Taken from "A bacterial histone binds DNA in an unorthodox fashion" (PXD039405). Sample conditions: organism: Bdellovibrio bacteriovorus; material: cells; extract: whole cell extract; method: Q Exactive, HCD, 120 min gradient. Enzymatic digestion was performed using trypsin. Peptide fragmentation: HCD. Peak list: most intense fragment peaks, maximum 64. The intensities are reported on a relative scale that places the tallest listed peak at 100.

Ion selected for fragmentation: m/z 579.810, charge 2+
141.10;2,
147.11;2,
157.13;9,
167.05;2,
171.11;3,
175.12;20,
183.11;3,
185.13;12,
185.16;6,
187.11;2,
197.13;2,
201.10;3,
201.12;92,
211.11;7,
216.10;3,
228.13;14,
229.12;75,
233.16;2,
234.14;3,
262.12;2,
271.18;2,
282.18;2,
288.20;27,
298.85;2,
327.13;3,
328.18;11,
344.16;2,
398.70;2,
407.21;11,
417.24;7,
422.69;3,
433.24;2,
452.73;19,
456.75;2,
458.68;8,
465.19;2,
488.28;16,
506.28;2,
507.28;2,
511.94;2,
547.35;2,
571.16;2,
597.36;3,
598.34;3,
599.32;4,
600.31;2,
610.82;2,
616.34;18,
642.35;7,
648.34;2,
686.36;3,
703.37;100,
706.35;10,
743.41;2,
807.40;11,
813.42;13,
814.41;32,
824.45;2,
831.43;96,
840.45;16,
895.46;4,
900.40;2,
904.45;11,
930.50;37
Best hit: DLVQSQAEIR
Chance of being right: 0.99
PTMs: none
Theoretical neutral mass: 1157.6041 Da
Cleavages seen: 8 of 9
Ions assigned:
141.10;2 "?",
147.11;2 "?",
157.13;9 "?",
167.05;2 "?",
171.11;3 "?",
175.12;20 "y1",
183.11;3 "?",
185.13;12 "?",
185.16;6 "?",
187.11;2 "?",
197.13;2 "?",
201.10;3 "?",
201.12;92 "a2",
211.11;7 "b2-H2O",
216.10;3 "int(QS)",
228.13;14 "int(VQ)",
229.12;75 "b2",
233.16;2 "?",
234.14;3 "?",
262.12;2 "?",
271.18;2 "y2-NH3",
282.18;2 "?",
288.20;27 "y2",
298.85;2 "?",
327.13;3 "?",
328.18;11 "b3",
344.16;2 "?",
398.70;2 "?",
407.21;11 "y7-H2O 2+",
417.24;7 "y3",
422.69;3 "?",
433.24;2 "?",
452.73;19 "?",
456.75;2 "y8-H2O 2+",
458.68;8 "?",
465.19;2 "?",
488.28;16 "y4",
506.28;2 "?",
507.28;2 "?",
511.94;2 "?",
547.35;2 "?",
571.16;2 "?",
597.36;3 "?",
598.34;3 "?",
599.32;4 "y5-NH3",
600.31;2 "?",
610.82;2 "?",
616.34;18 "y5",
642.35;7 "?",
648.34;2 "?",
686.36;3 "?",
703.37;100 "y6",
706.35;10 "?",
743.41;2 "?",
807.40;11 "?",
813.42;13 "y7-H2O",
814.41;32 "y7-NH3",
824.45;2 "?",
831.43;96 "y7",
840.45;16 "?",
895.46;4 "?",
900.40;2 "?",
904.45;11 "?",
930.50;37 "y8"
Apparently also in the isolation window: ALAPTAEALM[Oxidation]R [z=2] - b2 185.13, y4 506.28, y6 706.35, y7 807.40, y8 904.45